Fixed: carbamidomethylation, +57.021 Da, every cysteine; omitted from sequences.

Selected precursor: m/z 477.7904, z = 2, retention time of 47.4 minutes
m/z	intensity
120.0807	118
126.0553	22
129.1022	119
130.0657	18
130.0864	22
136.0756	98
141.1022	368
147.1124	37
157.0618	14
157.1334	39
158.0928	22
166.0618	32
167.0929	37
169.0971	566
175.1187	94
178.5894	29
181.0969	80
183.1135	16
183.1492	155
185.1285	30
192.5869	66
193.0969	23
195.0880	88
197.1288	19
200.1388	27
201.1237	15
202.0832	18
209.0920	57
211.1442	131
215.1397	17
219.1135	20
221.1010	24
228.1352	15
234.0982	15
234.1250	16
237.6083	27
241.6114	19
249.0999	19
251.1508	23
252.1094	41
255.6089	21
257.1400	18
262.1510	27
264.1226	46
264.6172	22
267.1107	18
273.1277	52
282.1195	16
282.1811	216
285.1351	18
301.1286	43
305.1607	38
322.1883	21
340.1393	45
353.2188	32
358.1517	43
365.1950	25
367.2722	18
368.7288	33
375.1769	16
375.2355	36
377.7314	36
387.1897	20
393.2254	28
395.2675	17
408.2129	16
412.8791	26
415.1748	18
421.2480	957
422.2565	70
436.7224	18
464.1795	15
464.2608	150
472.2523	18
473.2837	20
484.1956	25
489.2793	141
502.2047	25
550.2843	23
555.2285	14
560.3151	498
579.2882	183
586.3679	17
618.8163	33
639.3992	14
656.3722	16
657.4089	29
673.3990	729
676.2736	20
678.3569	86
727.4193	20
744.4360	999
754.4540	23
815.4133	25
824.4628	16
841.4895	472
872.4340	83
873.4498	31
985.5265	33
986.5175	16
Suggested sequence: IPALANLRS (99%)
Modified residues: none | Chemical formula: C42H75N13O12 | Precursor mass error: +0.5 ppm | Bond coverage: 7 of 8 | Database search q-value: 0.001 | Protein: Apolipoprotein Ba (apoba, A0A8C4DSJ0) | Species: Dicentrarchus labrax | Measured neutral mass: 953.566 Da | Termini: one end was not made by the enzyme
Fragment matches:
- 262.1510: y(2)
- 375.2355: y(3)
- 489.2793: y(4)
- 560.3151: y(5)
- 673.3990: y(6)
- 744.4360: y(7)
- 841.4895: y(8)
- 421.2480: y(8) 2+
- 211.1442: b(2)
- 282.1811: b(3)
- 395.2675: b(4)
- 472.2523: y(4)-NH3
- 656.3722: y(6)-NH3
- 824.4628: y(8)-NH3
- 183.1492: a(2)
- 367.2722: a(4)
- 141.1022: PA-CO internal
- 157.1334: AL-CO internal
- 169.0971: PA internal
- 185.1285: AL internal
- 200.1388: NL-CO internal
- 228.1352: NL internal
- 353.2188: PALA internal

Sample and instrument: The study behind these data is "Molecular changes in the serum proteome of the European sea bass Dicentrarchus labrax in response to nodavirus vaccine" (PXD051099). Source organism: Dicentrarchus labrax. Experimental condition: material: blood serum. For digestion, trypsin was used. The measurements were made on Orbitrap Exploris 480.